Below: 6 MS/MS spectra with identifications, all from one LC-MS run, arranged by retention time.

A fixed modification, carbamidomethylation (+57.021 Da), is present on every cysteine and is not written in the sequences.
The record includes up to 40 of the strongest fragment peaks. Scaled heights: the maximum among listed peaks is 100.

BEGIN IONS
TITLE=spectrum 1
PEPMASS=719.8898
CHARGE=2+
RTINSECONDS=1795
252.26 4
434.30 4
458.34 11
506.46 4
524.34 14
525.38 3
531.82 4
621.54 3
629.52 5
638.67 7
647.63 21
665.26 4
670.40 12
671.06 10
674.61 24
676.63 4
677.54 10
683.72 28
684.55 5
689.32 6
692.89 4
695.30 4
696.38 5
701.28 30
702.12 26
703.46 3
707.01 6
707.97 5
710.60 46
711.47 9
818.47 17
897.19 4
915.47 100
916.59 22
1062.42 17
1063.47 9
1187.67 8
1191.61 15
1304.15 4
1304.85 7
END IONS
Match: K(+6)IEFPPPNEEAR(+6)
Confidence in the match: confident
Formula: C52[13C]12H99N17O20
Calculated monoisotopic mass: 1437.7655 Da
Backbone bonds with an ion: 5 of 11
Protein: 26S proteasome regulatory subunit 8 (Psmc5, P62196)
Peaks accounted for: y2 252.26 | y8++ 458.34 | b4-H2O 506.46 | b4 524.34 | b4 13C 525.38 | y9++ 531.82 | b5 621.54 | y6-H2O 703.46 | parent-H2O++ 710.60 | y7 818.47 | y8 915.47 | y8 13C 916.59 | y9 1062.42 | y9 13C 1063.47 | b10 1187.67 | y10 1191.61

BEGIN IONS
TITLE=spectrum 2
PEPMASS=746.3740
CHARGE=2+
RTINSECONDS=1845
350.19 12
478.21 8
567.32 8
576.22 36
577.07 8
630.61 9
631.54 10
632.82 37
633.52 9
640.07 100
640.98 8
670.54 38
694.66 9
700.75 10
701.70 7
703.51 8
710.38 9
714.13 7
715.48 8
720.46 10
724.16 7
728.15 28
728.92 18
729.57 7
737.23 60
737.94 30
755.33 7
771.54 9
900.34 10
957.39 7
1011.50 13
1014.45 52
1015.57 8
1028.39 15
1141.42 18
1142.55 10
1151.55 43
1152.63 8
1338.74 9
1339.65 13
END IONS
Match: NIIHGSDSVESAEK(+6)
Confidence in the match: fairly confident
Formula: C55[13C]6H100N18O25
Calculated monoisotopic mass: 1490.7308 Da
Backbone bonds with an ion: 6 of 13
Peaks accounted for: b4 478.21 | y11-H2O++ 567.32 | y11++ 576.22 | y12++ 632.82 | b13++ 670.54 | b7-NH3 720.46 | y7 755.33 | y9 957.39 | y10 1014.45 | y10 13C 1015.57 | y11 1151.55 | y11 13C 1152.63 | b13 1339.65

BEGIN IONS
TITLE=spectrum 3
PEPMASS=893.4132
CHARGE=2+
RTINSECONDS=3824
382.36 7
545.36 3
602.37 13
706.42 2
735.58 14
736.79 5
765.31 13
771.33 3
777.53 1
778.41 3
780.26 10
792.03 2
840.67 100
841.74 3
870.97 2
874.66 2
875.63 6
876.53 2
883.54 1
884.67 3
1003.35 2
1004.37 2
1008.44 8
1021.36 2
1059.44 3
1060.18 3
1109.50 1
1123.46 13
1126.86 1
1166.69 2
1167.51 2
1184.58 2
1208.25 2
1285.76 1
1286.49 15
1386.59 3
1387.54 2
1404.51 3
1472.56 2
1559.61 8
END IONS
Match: LISWYDNEYGYSNR(+6)
Confidence in the match: confident
Formula: C75[13C]6H110N20O26
Calculated monoisotopic mass: 1784.8101 Da
Backbone bonds with an ion: 9 of 13
Peaks accounted for: y3 382.36 | y4 545.36 | y5 602.37 | y6 765.31 | y12-H2O++ 771.33 | b6 778.41 | y12++ 780.26 | b8-NH3 1004.37 | y8 1008.44 | b8 1021.36 | y9 1123.46 | b9 1184.58 | y10 1286.49 | b11-H2O 1386.59 | b11 1404.51 | y11 1472.56 | y12 1559.61

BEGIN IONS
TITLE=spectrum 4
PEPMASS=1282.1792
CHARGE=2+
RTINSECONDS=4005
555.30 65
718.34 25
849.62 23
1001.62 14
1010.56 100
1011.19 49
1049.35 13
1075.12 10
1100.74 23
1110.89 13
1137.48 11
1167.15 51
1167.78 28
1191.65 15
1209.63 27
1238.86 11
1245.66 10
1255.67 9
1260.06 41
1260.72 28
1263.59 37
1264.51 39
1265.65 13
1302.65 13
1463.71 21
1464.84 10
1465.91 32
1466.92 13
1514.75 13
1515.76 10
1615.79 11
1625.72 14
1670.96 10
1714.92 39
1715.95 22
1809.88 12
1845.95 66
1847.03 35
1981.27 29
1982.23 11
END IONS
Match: TELAEPIAIR(+6)PTSETVMYPAYAK(+6)
Confidence in the match: confident
Formula: C103[13C]12H183N27O36S
Calculated monoisotopic mass: 2562.3442 Da
Backbone bonds with an ion: 13 of 22
Protein: Bifunctional glutamate/proline--tRNA ligase (Eprs1, Q8CGC7)
Peaks accounted for: y5 555.30 | y6 718.34 | y18-H2O++ 1001.62 | y18++ 1010.56 | y9 1049.35 | y19++ 1075.12 | b10 1100.74 | y20++ 1110.89 | y21++ 1167.15 | y11 1265.65 | y13 1463.71 | y13 13C 1464.84 | b14 1514.75 | b14 13C 1515.76 | b15 1615.79 | y14 1625.72 | b16 1714.92 | b16 13C 1715.95 | y16 1809.88 | b17 1845.95 | b17 13C 1847.03

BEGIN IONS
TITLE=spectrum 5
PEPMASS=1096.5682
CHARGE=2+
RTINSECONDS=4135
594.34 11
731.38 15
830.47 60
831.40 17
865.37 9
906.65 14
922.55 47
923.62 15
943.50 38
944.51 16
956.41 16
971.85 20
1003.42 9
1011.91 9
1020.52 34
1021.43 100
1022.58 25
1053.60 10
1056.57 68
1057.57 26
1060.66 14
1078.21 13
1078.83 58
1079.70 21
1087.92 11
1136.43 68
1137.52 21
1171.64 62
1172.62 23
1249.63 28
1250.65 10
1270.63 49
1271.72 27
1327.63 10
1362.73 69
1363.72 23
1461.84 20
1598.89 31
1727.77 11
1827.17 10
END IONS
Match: LHDVEHVLIDVGTGYYVEK(+6)
Confidence in the match: confident
Formula: C94[13C]6H152N24O31
Calculated monoisotopic mass: 2191.1257 Da
Backbone bonds with an ion: 12 of 18
Protein: Prefoldin subunit 5 (Pfdn5, Q9WU28)
Peaks accounted for: b5 594.34 | b6 731.38 | b7 830.47 | b7 13C 831.40 | y7 865.37 | b16++ 906.65 | y8 922.55 | y8 13C 923.62 | b8 943.50 | b8 13C 944.51 | y17++ 971.85 | b18++ 1020.52 | y9 1021.43 | y9 13C 1022.58 | b9 1056.57 | b9 13C 1057.57 | y10 1136.43 | y10 13C 1137.52 | b10 1171.64 | b10 13C 1172.62 | y11 1249.63 | y11 13C 1250.65 | b11 1270.63 | b11 13C 1271.72 | b12 1327.63 | y12 1362.73 | y12 13C 1363.72 | y13 1461.84 | y14 1598.89 | y15 1727.77

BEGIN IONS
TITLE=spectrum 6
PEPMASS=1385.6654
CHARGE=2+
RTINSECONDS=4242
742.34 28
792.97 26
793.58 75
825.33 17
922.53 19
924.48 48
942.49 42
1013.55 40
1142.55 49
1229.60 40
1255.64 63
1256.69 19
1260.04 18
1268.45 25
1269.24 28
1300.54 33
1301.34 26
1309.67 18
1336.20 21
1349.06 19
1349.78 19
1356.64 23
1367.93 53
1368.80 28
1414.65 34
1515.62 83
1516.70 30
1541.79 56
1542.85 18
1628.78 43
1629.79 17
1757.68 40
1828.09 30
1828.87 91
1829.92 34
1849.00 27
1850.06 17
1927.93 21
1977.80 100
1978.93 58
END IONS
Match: AYHEQLTVAEITNACFEPANQMVK(+6)
Confidence in the match: confident
Formula: C114[13C]6H186N32O39S2
Calculated monoisotopic mass: 2769.3198 Da
Backbone bonds with an ion: 12 of 23
Protein: Tubulin alpha-1C chain (Tuba1c, P68373)
Peaks accounted for: b6 742.34 | y7 793.58 | b7-H2O 825.33 | y8 922.53 | b8-H2O 924.48 | b8 942.49 | b9 1013.55 | b10 1142.55 | y10 1229.60 | b11 1255.64 | b11 13C 1256.69 | y11 1300.54 | y11 13C 1301.34 | b23++ 1309.67 | b12 1356.64 | y12 1414.65 | y13 1515.62 | y13 13C 1516.70 | b14 1541.79 | b14 13C 1542.85 | y14 1628.78 | y14 13C 1629.79 | y15 1757.68 | y16 1828.87 | y16 13C 1829.92 | b16 1849.00 | b16 13C 1850.06 | y17 1927.93 | b17 1977.80 | b17 13C 1978.93

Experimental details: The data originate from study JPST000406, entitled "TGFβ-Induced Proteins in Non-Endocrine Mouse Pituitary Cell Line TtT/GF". Material from Mus musculus was analysed. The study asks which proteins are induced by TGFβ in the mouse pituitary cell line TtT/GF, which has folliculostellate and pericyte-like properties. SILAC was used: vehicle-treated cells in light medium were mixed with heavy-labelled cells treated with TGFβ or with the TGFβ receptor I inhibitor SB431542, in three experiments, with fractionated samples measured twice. Sample conditions: strain: TtT/GF; material: cultured cells; silac mix: vehicle (light) and SB431542 TGFβ receptor I inhibitor (heavy); fraction: fraction 5. Protease: trypsin. The data come from LTQ Orbitrap. Fragment tolerance: 0.5 m/z.